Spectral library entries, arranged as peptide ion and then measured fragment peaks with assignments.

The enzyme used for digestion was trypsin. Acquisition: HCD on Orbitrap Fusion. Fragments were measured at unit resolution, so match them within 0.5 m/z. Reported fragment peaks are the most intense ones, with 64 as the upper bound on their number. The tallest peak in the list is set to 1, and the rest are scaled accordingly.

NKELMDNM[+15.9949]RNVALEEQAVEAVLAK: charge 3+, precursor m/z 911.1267
129.09 0.953 <y1-H2O> | 130.18 0.725 | 136.11 1.000 | 147.12 0.775 <y1> | 171.16 0.697 | 187.07 0.492
200.18 0.420 <y2-H2O> | 201.09 0.439 | 226.07 0.411 | 240.15 0.440 | 243.13 0.601 <b2> | 286.10 0.363
300.15 0.311 | 331.20 0.427 <y3> | 339.18 0.392 | 355.21 0.295 <b3-NH3> | 372.17 0.416 <b3> | 428.29 0.334
440.28 0.421 | 485.29 0.305 <b4> | 560.29 0.405 | 630.37 0.448 <y6> | 667.17 0.373 | 668.28 0.386
672.47 0.470 | 693.52 0.356 | 694.36 0.641 | 729.45 0.337 <y7> | 731.37 0.333 <b6> | 741.35 0.407
742.37 0.374 | 773.50 0.432 <b13++> | 781.51 0.586 | 837.86 0.529 <b14++> | 854.52 0.553 | 879.12 0.592
883.58 0.423 | 886.44 0.482 | 889.63 0.693 | 902.49 0.492 <b15++> | 905.52 0.595 <precursor-H2O+++> | 950.50 0.475
953.59 0.584 | 1001.12 0.479 <y18++> | 1002.16 0.607 <b17++> | 1055.66 0.449 | 1057.60 0.525 <y10> | 1058.54 0.381
1080.71 0.366 | 1124.11 0.741 <y20++> | 1126.52 0.405 | 1148.34 0.436 <b9> | 1151.77 0.431 <b20++> | 1180.65 0.971 <y21++>
1186.62 0.439 <y11> | 1224.52 0.438 | 1244.90 0.711 | 1245.58 0.497 <y22++ or b10-NH3> | 1247.41 0.458 | 1288.51 0.517
1289.58 0.399 | 1405.70 0.312 | 1504.61 0.347 | 1561.61 0.351
Estimated confidence: near certain, 99%

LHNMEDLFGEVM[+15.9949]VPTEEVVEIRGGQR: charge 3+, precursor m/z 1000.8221
129.14 0.051 | 136.11 0.054 | 166.06 0.126 | 175.13 0.062 <y1> | 199.14 0.048 | 201.09 0.047
223.25 0.106 <a2> | 229.11 0.096 | 234.12 0.177 | 251.14 0.555 <b2> | 252.08 0.113 | 342.14 0.053 <y3-H2O>
351.72 0.045 | 365.15 0.262 <b3> | 366.21 0.051 <b3 isotope> | 373.23 0.053 | 375.20 0.051 | 417.22 0.045 <y4>
489.22 0.098 | 490.19 0.053 | 496.24 0.075 <b4> | 625.20 0.091 <b5> | 659.43 0.045 | 732.45 0.056
735.50 0.059 <y13++> | 740.31 0.120 <b6> | 743.56 0.248 | 792.75 0.070 | 793.55 0.054 | 817.33 0.059
825.09 0.060 | 853.32 0.108 <b7> | 854.39 0.065 <b7 isotope> | 858.59 0.165 <y15++> | 883.59 0.050 | 908.17 0.171 <y16++>
963.42 0.438 <y25+++> | 972.62 0.135 <y17++> | 989.49 0.222 | 994.71 0.115 <b17++> | 995.49 0.154 | 1074.70 0.577 <y19++>
1075.60 0.192 | 1089.59 0.127 | 1106.60 0.063 | 1130.19 0.072 | 1131.20 0.401 <y20++> | 1132.05 0.156
1188.74 0.405 <y21++> | 1189.59 0.152 | 1219.64 0.058 | 1236.57 0.063 | 1244.39 0.056 | 1253.36 0.339 <y22++>
1254.21 0.144 | 1285.49 0.049 <b11> | 1318.81 0.358 <y23++> | 1319.69 0.155 | 1367.33 0.149 | 1368.16 0.049
1375.81 1.000 <y24++> | 1376.62 0.536 | 1400.29 0.055 | 1468.69 0.059
Estimated confidence: near certain, 98%

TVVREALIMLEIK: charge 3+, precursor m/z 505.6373
129.12 0.243 <y1-H2O> | 130.12 0.189 | 147.04 0.226 <y1> | 159.03 0.348 | 173.10 1.000 <a2> | 175.06 0.415
201.15 0.359 <b2> | 217.04 0.197 | 243.06 0.122 | 245.16 0.157 | 260.14 0.408 <y2> | 288.11 0.174
314.71 0.166 | 328.56 0.103 <b6++> | 360.15 0.110 | 371.17 0.239 <y3-H2O> | 374.18 0.274 <y6++> | 389.21 0.125 <y3>
410.81 0.148 | 431.16 0.307 | 432.19 0.115 | 474.20 0.479 | 475.22 0.181 | 487.25 0.172
502.26 0.727 <y4> | 503.22 0.237 <y4 isotope> | 573.30 0.351 | 577.52 0.801 | 578.40 0.380 | 626.99 0.649
633.33 0.734 <y5> | 656.31 0.516 <b6> | 657.65 0.680 <y11++> | 658.34 0.495 | 683.54 0.381 | 707.45 0.126 <y12++>
719.46 0.164 | 741.46 0.147 | 746.32 0.334 <y6> | 769.37 0.829 <b7> | 770.35 0.282 <b7 isotope> | 813.44 0.099
838.32 0.050 | 839.24 0.080 | 854.48 0.092 | 882.39 0.232 <b8> | 883.44 0.170 <b8 isotope> | 922.48 0.017
926.53 0.045 | 967.36 0.028 | 968.57 0.024 | 985.49 0.021 <a9> | 986.35 0.033 | 1004.44 0.023
1013.61 0.064 <b9> | 1014.56 0.020 <b9 isotope> | 1027.50 0.034 | 1055.50 0.194 | 1056.59 0.093 | 1140.59 0.017
1154.67 0.031 | 1168.64 0.059 | 1169.70 0.030 | 1179.53 0.030
Estimated confidence: near certain, 99%

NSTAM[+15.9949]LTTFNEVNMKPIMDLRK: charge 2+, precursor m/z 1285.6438
129.14 0.051 <y1-H2O> | 147.17 0.031 <y1> | 200.17 0.031 | 218.19 0.044 | 285.06 0.059 <b3-H2O> | 288.26 0.041
303.18 0.042 | 356.19 0.034 <b4-H2O> | 374.17 0.066 <b4> | 416.26 0.183 <y3> | 457.13 0.057 | 464.25 0.032
475.25 0.060 | 531.15 0.042 <y4> | 594.63 0.036 | 634.34 0.044 <b6> | 662.22 0.033 <y5> | 719.30 0.048
736.33 0.051 | 744.43 0.032 | 824.50 0.069 | 872.44 0.254 <y7> | 873.35 0.076 <y7 isotope> | 888.42 0.079
892.15 0.200 | 893.03 0.211 | 901.12 1.000 | 902.01 0.386 | 903.01 0.089 | 964.83 0.048
972.46 0.057 | 994.83 0.036 | 1000.64 0.042 <y8> | 1016.87 0.048 | 1027.11 0.053 | 1050.59 0.060
1068.31 0.065 | 1069.24 0.036 | 1134.68 0.047 | 1153.30 0.032 | 1155.75 0.037 | 1188.37 0.032
1189.62 0.058 | 1197.53 0.040 | 1221.62 0.100 | 1253.73 0.478 | 1268.48 0.085 | 1276.87 0.139 <precursor-H2O++>
1326.68 0.069 <y11-H2O> | 1335.11 0.044 | 1337.13 0.039 | 1344.84 0.046 <y11> | 1385.59 0.032 | 1455.54 0.048
1475.64 0.320 | 1476.71 0.285 | 1477.61 0.164 | 1486.51 0.047 | 1507.72 0.030 | 1585.89 0.032
1587.72 0.035 <y13> | 1800.92 0.063 | 1801.87 0.073 | 1803.04 0.050
Estimated confidence: near certain, 98%